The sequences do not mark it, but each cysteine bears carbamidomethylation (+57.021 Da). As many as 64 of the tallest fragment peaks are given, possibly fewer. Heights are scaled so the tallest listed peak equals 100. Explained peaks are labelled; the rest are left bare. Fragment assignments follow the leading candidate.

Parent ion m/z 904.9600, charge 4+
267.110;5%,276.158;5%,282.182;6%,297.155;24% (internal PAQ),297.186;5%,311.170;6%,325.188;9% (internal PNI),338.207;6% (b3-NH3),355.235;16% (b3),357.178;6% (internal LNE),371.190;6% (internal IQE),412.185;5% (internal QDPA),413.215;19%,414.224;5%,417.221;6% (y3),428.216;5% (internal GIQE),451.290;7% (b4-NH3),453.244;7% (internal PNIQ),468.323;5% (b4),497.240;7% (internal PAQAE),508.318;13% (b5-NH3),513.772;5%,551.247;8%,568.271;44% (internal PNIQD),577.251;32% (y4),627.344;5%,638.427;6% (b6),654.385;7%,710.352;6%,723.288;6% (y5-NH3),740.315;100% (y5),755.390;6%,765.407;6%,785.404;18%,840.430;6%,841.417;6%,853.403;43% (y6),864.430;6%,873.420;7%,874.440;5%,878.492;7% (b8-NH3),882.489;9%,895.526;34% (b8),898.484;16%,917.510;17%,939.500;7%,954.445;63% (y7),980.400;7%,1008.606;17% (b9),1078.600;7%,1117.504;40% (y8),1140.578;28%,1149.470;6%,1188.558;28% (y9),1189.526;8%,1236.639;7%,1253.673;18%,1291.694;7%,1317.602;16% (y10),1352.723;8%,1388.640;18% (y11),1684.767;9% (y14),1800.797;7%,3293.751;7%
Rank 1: QILLGIQELLNEPNIQDPAQAEAYTIYCQNR selected as M+1 - 0.85 / another sequence or form - 0.15
Calculated monoisotopic mass: 3614.8039 Da | Backbone bonds with an ion: 15 of 30 | Source protein: SUMO-conjugating enzyme UBC9 (UBE2I, P63279) | Order not shown by the fragments: Q1-L3, G5-I6, Q7-E8, L10-D17, P18-Q20, Q29-R31

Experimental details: The sample was obtained from Homo sapiens. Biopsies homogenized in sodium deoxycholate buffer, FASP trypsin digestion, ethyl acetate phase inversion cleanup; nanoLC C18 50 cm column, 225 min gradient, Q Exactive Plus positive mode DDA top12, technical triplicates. The proteins were cleaved with trypsin. The peptide ions were fragmented by HCD.